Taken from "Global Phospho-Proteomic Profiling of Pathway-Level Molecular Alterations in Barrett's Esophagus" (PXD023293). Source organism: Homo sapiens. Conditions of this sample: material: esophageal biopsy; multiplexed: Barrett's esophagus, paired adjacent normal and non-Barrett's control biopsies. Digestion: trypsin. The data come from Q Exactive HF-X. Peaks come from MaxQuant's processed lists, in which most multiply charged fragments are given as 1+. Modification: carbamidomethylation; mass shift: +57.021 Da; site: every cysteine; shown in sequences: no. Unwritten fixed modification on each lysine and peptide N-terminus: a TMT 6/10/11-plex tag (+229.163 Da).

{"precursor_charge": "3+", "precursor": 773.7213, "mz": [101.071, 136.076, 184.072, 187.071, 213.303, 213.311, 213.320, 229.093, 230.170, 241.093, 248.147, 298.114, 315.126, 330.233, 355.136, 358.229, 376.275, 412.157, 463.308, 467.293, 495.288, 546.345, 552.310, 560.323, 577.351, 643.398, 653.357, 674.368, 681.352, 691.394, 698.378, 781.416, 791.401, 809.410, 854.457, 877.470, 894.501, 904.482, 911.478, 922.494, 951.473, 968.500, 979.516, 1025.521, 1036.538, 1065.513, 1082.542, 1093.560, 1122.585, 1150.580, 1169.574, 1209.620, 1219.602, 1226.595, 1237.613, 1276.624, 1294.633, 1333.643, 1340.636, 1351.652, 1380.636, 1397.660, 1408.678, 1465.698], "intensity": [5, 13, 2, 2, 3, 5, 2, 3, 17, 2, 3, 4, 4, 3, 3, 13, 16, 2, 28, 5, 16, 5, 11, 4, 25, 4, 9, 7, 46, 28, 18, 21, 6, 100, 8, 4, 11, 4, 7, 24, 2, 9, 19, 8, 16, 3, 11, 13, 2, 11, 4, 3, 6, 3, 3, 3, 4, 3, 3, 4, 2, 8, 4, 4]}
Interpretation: QHGEQLGGGGSGGGGYNNSK
Chance of being right: 0.99
Competing matches: none close
PTMs: only the fixed ones
Formula: C90[13C]8H153N29[15N]2O34
Calculated monoisotopic mass: 2318.1405 Da
Precursor mass error: +0.7 ppm
Share of listed intensity explained: 91%
Bonds covered: 19 of 19
Protein match: Pumilio homolog 1 (PUM1, Q14671)
Position in protein: 88-107
Organism: Homo sapiens
Neutral mass: 2318.142 Da
Fragment matches:
ion	m/z
immonium Q	101.071
immonium Y	136.076
internal GE	187.071
internal NN	229.093
intact tag	230.170
b2^2	248.147
a1	330.233
b1	358.229
y1	376.275
y2	463.308
a2	467.293
b2	495.288
b3	552.310
y3-17	560.323
y3	577.351
a4	653.357
y4-17	674.368
b4	681.352
y4	691.394
a5	781.416
b5-18	791.401
b5	809.410
y5	854.457
a6	894.501
b6-18	904.482
y6	911.478
b6	922.494
y7-17	951.473
y7	968.500
b7	979.516
y8	1025.521
b8	1036.538
y9-17	1065.513
y9	1082.542
b9	1093.560
a10	1122.585
b10	1150.580
y10	1169.574
a11	1209.620
b11-18	1219.602
y11	1226.595
b11	1237.613
b12-18	1276.624
b12	1294.633
b13-18	1333.643
y13	1340.636
b13	1351.652
y14-17	1380.636
y14	1397.660
b14	1408.678
b15	1465.698